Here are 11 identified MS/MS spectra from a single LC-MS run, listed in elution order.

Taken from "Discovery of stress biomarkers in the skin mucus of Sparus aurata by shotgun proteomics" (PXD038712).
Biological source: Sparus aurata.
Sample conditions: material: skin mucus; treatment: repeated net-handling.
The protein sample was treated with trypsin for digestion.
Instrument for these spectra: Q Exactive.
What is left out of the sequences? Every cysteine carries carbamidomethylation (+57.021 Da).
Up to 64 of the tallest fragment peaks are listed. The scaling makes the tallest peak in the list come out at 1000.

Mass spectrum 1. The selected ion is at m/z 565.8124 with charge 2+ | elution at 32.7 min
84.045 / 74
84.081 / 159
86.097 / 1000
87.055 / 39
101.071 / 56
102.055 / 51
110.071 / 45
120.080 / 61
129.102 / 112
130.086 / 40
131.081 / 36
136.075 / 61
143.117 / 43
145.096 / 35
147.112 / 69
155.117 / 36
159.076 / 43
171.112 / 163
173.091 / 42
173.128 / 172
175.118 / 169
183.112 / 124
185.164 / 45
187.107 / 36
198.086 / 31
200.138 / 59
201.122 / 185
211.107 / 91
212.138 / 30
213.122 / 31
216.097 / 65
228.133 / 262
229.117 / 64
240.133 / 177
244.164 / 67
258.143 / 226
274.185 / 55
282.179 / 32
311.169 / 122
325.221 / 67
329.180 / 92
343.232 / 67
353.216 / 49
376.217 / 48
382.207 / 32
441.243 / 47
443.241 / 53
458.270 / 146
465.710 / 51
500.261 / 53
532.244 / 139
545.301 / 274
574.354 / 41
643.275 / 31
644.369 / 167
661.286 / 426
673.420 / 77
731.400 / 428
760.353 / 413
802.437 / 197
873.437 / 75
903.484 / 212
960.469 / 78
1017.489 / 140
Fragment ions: immonium L/I (86.097), immonium N (87.055), internal-AS-CO (131.081), internal-TA-CO (145.096), internal-AS (159.076), internal-TA (173.091), y1 (175.118), internal-SV (187.107), internal-NT-H2O (198.086), a2 (200.138), b2-NH3 (211.107), internal-NT (216.097), b2 (228.133), y2 (274.185), b3-H2O (311.169), b3 (329.180), b4-H2O (382.207), y4-NH3 (441.243), y9-H2O 2+ (443.241), y4 (458.270), y10-H2O 2+ (500.261), y5 (545.301), y6 (644.369), y7 (731.400), y8 (802.437), y9 (903.484)
Putative peptide: LNTASVSPSVR
How sure: 99%
Lower-ranked matches: n/a
Theoretical neutral mass: 1129.6091 Da
Neutral mass: 1129.610 Da
Likely co-fragmented peptide: LGSLVENNER, 2+, precursor 565.79. Ions: b2 (171.112), b3 (258.143), y4 (532.244), y5 (661.286), y6 (760.353), y7 (873.437), y8 (960.469), y9 (1017.489)

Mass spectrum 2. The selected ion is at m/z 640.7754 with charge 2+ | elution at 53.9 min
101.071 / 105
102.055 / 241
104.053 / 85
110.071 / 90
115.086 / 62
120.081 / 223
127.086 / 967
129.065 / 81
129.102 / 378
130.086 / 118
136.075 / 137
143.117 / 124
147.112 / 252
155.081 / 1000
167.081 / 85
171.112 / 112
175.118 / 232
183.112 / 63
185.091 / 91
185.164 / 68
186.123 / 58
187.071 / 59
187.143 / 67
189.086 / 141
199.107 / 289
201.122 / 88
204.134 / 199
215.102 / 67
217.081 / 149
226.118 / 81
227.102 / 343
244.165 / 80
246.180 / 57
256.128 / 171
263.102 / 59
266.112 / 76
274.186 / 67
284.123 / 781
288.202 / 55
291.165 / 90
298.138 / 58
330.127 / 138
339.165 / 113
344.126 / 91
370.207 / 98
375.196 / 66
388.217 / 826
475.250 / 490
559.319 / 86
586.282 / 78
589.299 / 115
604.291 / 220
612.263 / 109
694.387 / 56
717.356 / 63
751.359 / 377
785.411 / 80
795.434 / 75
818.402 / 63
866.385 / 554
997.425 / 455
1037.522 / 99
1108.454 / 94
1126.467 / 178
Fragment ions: immonium E (102.055), immonium M (104.053), immonium F (120.081), a2 (127.086), y1-H2O (129.102), y1-NH3 (130.086), y1 (147.112), b2 (155.081), internal-SP-H2O (167.081), internal-SP (185.091), y2-H2O (186.123), internal-ES-CO (189.086), internal-PE-CO (199.107), y2 (204.134), internal-ES (217.081), internal-PE (227.102), a3 (256.128), internal-DF (263.102), b3-H2O (266.112), b3 (284.123), y3 (291.165), y4-H2O (370.207), y4 (388.217), y5 (475.250), y6-H2O (586.282), y6 (604.291), y11 2+ (612.263), y7 (751.359), y8 (866.385), y9 (997.425), y10-H2O (1108.454), y10 (1126.467)
Putative peptide: GPEMDFESPSGK
How sure: 99%
Lower-ranked matches: n/a
Theoretical neutral mass: 1279.5391 Da
Neutral mass: 1279.536 Da

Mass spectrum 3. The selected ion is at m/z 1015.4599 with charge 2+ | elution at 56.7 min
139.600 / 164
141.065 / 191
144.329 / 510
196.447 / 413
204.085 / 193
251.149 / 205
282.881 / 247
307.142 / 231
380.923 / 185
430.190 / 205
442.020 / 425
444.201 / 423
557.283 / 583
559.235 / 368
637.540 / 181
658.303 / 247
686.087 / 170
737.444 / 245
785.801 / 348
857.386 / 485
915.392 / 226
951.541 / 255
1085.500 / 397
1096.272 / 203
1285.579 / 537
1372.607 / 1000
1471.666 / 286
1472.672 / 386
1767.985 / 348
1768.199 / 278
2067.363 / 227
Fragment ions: internal-LH (251.149), y2 (307.142), b5 (430.190), y3 (444.201), y4 (557.283), b6 (559.235), b7 (658.303), y8 (857.386), y10 (1085.500), y12 (1285.579), y13 (1372.607), y14 (1471.666), y14 isotope (1472.672)
Putative peptide: AATGEEVSAEDLGGADLHCK
How sure: 90%
Lower-ranked matches: n/a
Theoretical neutral mass: 2028.9058 Da
Neutral mass: 2028.905 Da

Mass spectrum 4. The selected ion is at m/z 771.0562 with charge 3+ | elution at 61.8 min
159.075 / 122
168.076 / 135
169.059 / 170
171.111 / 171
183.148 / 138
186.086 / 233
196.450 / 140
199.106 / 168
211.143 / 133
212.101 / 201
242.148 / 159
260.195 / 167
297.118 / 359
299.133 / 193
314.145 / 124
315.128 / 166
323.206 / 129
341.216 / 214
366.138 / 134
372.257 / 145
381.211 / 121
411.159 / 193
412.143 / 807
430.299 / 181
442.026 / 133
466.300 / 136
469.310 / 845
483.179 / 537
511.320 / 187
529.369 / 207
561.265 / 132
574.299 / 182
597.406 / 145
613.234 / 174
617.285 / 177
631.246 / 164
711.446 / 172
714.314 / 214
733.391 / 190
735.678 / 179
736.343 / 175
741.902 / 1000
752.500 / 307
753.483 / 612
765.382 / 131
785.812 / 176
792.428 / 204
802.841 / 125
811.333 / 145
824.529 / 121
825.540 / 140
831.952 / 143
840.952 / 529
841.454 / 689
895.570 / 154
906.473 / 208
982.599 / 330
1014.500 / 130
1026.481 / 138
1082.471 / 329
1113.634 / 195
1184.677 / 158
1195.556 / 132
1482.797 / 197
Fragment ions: internal-SA (159.075), b2-H2O (168.076), b2-NH3 (169.059), internal-PT-CO (171.111), b2 (186.086), internal-PT (199.106), internal-PN (212.101), b3-NH3 (297.118), internal-PNS (299.133), b3 (314.145), internal-QDA (315.128), internal-KPP (323.206), y3 (372.257), b4-H2O (411.159), b4-NH3 (412.143), y4 (469.310), b5-NH3 (483.179), y5 (597.406), b6-H2O (613.234), b6 (631.246), y6 (711.446), y14-NH3 2+ (733.391), y14 2+ (741.902), p-NH3 3+ (765.382), y15 2+ (792.428), b8-H2O (811.333), y7 (824.529), y16-H2O 2+ (831.952), y16 2+ (840.952), y16 2+ isotope (841.454), y8 (895.570), y17 2+ (906.473), y9 (982.599), y10 (1113.634), y11 (1184.677), y14 (1482.797)
Putative peptide: QGQDAMPTPNSAMSALNKPPKK
How sure: 99%
Lower-ranked matches: n/a
Theoretical neutral mass: 2310.1460 Da
Neutral mass: 2310.147 Da

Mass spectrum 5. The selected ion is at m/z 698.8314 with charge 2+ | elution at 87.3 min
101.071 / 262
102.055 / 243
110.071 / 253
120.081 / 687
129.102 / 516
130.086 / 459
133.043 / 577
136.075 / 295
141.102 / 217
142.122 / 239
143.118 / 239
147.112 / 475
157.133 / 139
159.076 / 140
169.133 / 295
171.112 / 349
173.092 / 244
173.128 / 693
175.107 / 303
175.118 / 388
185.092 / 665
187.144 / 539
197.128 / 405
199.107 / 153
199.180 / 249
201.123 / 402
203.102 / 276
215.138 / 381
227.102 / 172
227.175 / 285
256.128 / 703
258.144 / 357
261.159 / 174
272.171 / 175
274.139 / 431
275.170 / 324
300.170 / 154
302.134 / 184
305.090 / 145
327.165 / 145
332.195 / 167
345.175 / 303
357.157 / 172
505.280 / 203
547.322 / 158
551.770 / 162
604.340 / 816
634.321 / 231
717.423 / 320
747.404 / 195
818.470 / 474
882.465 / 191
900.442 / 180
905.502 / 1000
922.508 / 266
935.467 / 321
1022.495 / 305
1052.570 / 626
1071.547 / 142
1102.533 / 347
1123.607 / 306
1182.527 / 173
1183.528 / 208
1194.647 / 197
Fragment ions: immonium Q (101.071), immonium E (102.055), y1-H2O (129.102), y1-NH3 (130.086), immonium C(cam) (133.043), y1 (147.112), a2 (187.144), b2-H2O (197.128), b2 (215.138), y2-NH3 (258.144), y2 (275.170), internal-CSG (305.090), b3-H2O (357.157), y4 (505.280), y5 (634.321), y6 (747.404), y8 (935.467), y9 (1022.495), y10 (1182.527), y10 isotope (1183.528)
Putative peptide: LTCSGMLEMVQK
How sure: 90%
Lower-ranked matches: n/a
Theoretical neutral mass: 1395.6560 Da
Neutral mass: 1395.648 Da

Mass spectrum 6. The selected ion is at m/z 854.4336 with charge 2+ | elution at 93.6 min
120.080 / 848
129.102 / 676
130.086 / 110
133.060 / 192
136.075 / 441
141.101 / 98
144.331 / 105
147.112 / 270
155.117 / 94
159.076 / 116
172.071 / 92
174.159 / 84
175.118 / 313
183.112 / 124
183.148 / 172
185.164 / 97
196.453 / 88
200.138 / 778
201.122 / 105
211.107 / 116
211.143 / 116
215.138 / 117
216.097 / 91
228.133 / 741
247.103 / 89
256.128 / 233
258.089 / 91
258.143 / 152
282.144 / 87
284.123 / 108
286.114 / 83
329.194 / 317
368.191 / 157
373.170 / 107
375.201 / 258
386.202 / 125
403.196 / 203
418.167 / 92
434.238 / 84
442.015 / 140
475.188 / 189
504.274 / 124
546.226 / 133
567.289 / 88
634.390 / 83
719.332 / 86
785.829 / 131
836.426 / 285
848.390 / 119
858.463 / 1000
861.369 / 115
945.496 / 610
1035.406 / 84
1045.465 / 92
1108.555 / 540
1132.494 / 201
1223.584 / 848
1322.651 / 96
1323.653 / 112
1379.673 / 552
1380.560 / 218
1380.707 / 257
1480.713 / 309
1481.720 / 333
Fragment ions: immonium Y (136.075), internal-TG (159.076), y1 (175.118), internal-LS-H2O (183.112), a2 (200.138), internal-LS (201.122), b2-NH3 (211.107), internal-LT (215.138), b2 (228.133), internal-SPA (256.128), internal-TGV (258.143), b4-H2O (368.191), internal-TGVD (373.170), b4 (386.202), y4 (504.274), y8 (858.463), y9 (945.496), y10 (1108.555), y11 (1223.584), y12 (1322.651), y12 isotope (1323.653), y13 (1379.673), y14 (1480.713), y14 isotope (1481.720)
Putative peptide: NLTGVDYSPASVELSR
How sure: 99%
Lower-ranked matches: n/a
Theoretical neutral mass: 1706.8475 Da
Neutral mass: 1706.853 Da

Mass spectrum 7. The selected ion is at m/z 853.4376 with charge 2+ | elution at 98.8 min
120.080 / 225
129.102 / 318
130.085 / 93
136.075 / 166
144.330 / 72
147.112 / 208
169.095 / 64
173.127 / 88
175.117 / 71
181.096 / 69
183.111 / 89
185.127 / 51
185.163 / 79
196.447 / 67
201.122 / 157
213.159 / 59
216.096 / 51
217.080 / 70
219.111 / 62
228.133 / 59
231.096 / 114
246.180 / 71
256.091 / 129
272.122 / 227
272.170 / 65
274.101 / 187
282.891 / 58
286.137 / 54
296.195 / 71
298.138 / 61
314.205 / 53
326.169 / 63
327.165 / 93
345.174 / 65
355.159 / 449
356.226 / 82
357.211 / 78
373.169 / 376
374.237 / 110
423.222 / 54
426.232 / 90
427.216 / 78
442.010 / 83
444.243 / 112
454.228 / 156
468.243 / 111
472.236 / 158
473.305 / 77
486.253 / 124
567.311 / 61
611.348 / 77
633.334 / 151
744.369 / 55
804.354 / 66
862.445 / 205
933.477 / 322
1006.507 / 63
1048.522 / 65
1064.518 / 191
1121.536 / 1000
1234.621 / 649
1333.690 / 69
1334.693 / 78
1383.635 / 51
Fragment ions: a2 (129.102), y1-NH3 (130.085), y1 (147.112), internal-TV-CO (173.127), internal-TV-H2O (183.111), internal-VL-CO (185.163), internal-TV (201.122), internal-VL (213.159), internal-DT (217.080), internal-VQ (228.133), y2 (246.180), internal-GDT-H2O (256.091), b3 (272.122), internal-GDT (274.101), internal-TVL-H2O (296.195), internal-TVL (314.205), a4 (345.174), b4-H2O (355.159), y3-H2O (356.226), y3-NH3 (357.211), b4 (373.169), y3 (374.237), a5 (444.243), b5-H2O (454.228), b5 (472.236), y4 (473.305), b6-H2O (567.311), y5 (633.334), y6-NH3 (744.369), y7 (862.445), y8 (933.477), y9 (1064.518), y10 (1121.536), y11 (1234.621), y12 (1333.690), y12 isotope (1334.693)
Putative peptide: VGDTVLGMATQCVQVK
How sure: 99%
Lower-ranked matches: n/a
Theoretical neutral mass: 1704.8539 Da
Neutral mass: 1704.861 Da

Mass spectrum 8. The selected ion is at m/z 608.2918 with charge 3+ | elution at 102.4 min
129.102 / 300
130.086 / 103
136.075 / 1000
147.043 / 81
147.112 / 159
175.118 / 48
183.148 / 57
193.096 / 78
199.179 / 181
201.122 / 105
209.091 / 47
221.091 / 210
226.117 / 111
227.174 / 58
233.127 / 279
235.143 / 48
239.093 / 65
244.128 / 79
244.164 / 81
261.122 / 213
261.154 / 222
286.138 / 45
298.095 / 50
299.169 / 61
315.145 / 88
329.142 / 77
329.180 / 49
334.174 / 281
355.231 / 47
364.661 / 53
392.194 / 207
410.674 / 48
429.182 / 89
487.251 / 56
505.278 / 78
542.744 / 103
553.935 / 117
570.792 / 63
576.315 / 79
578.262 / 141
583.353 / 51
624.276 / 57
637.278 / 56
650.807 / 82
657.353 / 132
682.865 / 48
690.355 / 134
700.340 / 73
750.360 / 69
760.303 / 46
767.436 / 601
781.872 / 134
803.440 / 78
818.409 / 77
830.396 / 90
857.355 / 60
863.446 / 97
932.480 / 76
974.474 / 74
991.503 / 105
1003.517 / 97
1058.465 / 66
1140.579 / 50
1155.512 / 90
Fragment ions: y1-H2O (129.102), y1-NH3 (130.086), immonium Y (136.075), y1 (147.112), a2 (233.127), y2-NH3 (244.128), b2 (261.122), y2 (261.154), internal-CH (298.095), internal-LNA (299.169), y3 (392.194), b6 2+ (410.674), y4 (505.278), y14 3+ (553.935), y10 2+ (570.792), y5 (576.315), b10 2+ (624.276), y11 2+ (650.807), y6 (690.355), y12 2+ (700.340), y13 2+ (781.872), y7 (803.440), y14 2+ (830.396), y8 (932.480), y9 (1003.517), y10 (1140.579)
Putative peptide: YPYVCHAELNAIMNK
How sure: 99%
Lower-ranked matches: n/a
Theoretical neutral mass: 1821.8542 Da
Neutral mass: 1821.854 Da

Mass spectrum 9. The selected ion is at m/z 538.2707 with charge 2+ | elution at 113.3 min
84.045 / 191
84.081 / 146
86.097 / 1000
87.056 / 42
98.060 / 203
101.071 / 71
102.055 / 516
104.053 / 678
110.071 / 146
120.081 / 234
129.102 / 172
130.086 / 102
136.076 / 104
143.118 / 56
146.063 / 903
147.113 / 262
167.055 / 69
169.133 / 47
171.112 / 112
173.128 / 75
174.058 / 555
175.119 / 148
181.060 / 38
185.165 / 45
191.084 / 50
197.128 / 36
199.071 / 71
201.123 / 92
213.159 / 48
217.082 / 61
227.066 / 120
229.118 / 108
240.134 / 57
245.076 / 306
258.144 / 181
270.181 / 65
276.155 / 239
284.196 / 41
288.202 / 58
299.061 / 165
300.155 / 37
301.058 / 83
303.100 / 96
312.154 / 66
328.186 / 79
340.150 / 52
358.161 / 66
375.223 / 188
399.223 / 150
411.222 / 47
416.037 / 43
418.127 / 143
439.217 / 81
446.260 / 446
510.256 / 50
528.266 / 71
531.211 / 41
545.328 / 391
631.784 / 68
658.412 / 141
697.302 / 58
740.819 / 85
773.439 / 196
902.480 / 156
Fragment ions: immonium E-H2O (84.045), immonium K-NH3 (84.081), immonium L/I (86.097), immonium E (102.055), immonium M (104.053), y1-H2O (129.102), y1-NH3 (130.086), internal-VA-CO (143.118), a1 (146.063), y1 (147.113), internal-VA (171.112), b1 (174.058), internal-IV-CO (185.165), internal-DI-CO (201.123), internal-IV (213.159), internal-ED-CO (217.082), internal-ED-H2O (227.066), internal-DI (229.118), internal-ED (245.076), y2-H2O (258.144), internal-VAV (270.181), y2 (276.155), internal-IVA (284.196), internal-AVE (300.155), b2 (303.100), internal-DIV (328.186), internal-EDI-H2O (340.150), internal-EDI (358.161), y3 (375.223), internal-DIVA (399.223), b3 (418.127), y4 (446.260), b4 (531.211), y5 (545.328), y6 (658.412), y7 (773.439), y8 (902.480)
Putative peptide: [+42.0106]-MEDIVAVEK
How sure: 99%
Lower-ranked matches: n/a
Theoretical neutral mass: 1074.5267 Da
Neutral mass: 1074.527 Da

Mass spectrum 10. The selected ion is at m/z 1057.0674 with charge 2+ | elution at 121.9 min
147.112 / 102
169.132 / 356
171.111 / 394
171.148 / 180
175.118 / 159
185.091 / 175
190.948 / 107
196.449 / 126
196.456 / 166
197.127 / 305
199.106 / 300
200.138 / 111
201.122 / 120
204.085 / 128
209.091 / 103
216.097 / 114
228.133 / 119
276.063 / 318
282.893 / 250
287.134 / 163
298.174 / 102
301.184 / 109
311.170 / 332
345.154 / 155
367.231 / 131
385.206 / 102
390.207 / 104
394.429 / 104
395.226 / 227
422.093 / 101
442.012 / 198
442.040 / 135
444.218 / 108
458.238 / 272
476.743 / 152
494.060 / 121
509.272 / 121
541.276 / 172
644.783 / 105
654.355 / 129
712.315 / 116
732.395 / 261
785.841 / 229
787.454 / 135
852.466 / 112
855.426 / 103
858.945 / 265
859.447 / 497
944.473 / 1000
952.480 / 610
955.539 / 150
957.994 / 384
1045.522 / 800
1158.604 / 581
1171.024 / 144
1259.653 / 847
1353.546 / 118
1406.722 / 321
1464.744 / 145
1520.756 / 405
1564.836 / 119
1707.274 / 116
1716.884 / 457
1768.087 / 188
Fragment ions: a2 (171.148), y1 (175.118), internal-VPT (298.174), internal-PVN (311.170), y3 (390.207), internal-VPTP (395.226), internal-PVNF (458.238), internal-PTPVN (509.272), y6 (732.395), y15 2+ (858.945), y15 2+ isotope (859.447), y8 (944.473), y17 2+ (957.994), y9 (1045.522), y10 (1158.604), y11 (1259.653), y12 (1406.722), y13 (1520.756), y15 (1716.884)
Putative peptide: VVPTPVNFTITPDTLQNTR
How sure: 99%
Lower-ranked matches: n/a
Theoretical neutral mass: 2112.1215 Da
Neutral mass: 2112.120 Da

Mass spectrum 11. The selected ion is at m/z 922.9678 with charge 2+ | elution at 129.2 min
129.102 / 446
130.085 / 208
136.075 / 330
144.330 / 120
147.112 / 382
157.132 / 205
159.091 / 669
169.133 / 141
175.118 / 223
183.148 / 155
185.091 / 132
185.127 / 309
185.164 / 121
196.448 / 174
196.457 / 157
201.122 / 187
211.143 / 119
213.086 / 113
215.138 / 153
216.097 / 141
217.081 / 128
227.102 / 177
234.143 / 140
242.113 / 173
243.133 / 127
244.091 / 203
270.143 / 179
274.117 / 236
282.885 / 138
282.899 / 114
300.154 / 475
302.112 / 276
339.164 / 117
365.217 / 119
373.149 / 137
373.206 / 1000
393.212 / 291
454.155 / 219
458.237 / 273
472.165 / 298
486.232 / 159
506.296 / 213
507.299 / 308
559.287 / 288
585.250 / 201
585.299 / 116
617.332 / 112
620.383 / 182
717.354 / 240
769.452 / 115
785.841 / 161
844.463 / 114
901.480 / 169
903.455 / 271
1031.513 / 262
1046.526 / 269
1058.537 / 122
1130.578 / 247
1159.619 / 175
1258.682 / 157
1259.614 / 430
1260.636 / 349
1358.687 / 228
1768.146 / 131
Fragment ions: y1-H2O (129.102), y1-NH3 (130.085), y1 (147.112), a2 (157.132), immonium W (159.091), b2 (185.127), b3 (300.154), internal-ADW (373.149), y3 (373.206), a4 (458.237), b4 (486.232), y4 (559.287), b5 (585.299), y6 (717.354), y8 (903.455), y9 (1031.513), y10 (1130.578), y11 (1259.614), y12 (1358.687)
Putative peptide: LADWVEVQSVSAWPEK with an M+1 precursor
How sure: 90%
Lower-ranked matches: n/a
Theoretical neutral mass: 1842.9152 Da
Neutral mass: 1843.921 Da (M+1 peak)